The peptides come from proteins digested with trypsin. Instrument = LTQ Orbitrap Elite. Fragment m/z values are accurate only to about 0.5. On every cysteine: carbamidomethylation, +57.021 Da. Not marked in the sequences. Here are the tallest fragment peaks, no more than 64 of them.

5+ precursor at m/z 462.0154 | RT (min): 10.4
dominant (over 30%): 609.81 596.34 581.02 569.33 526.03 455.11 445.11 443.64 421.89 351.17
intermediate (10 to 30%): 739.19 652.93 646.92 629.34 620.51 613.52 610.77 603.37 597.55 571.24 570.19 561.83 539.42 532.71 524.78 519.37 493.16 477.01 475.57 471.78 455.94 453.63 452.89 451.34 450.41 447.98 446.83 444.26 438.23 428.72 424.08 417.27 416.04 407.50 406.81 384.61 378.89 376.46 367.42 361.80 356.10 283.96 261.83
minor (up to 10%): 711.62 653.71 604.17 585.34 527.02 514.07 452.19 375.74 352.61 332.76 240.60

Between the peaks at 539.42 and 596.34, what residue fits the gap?
The observed gap, 56.92, agrees with the residue mass of glycine (G), 57.02.

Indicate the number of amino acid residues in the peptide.
It contains 22 residues.

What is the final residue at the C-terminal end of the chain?
Arginine [R].

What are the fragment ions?
351.17 b3, 526.03 y10²⁺, 539.42 y5, 569.33 y11²⁺, 581.02 y17³⁺, 585.34 b11²⁺, 596.34 y6, 609.81 y18³⁺

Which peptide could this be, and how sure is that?
GRHESGSRQSSSYGPHGYGSGR (confident)

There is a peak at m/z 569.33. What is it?
What appears at m/z 569.33 is y11²⁺, namely the last 11 residues (SYGPHGYGSGR), charge 2+.

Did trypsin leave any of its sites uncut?
Count: 2. Location: after R2 and R8.

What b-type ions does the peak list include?
b3 and b11.